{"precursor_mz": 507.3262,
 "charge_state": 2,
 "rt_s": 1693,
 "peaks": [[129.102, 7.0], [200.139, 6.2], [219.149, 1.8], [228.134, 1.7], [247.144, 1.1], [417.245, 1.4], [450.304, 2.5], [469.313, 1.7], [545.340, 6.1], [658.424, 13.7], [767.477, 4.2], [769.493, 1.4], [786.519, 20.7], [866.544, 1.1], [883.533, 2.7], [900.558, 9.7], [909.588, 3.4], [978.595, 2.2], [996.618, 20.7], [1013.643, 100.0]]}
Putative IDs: {"NLKLKERL": "tentative, 60%", "LNKLKLER": "doubtful, 35%"}
Precursor neutral mass: 1012.638 Da
Assigned peaks, taking the likeliest candidate: y_3 = 417.25; y_4 = 545.34; y_5 = 658.42; y_6 = 786.52; y_7^2 = 450.30; b_2 = 228.13; b_4 = 469.31; y_6-17 = 769.49; a_2 = 200.14; precursor = 1013.64

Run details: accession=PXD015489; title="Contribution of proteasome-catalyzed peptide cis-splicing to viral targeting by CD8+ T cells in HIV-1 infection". The sample comes from Homo sapiens. Sample conditions: strain: C8166; material: T cell line cells; treatment: uninfected; extract: HLA class I-bound peptides (W6/32 immunoprecipitation). Note that the peptides were measured with no protease digestion. The experiment used Orbitrap Fusion Lumos as its mass spectrometer.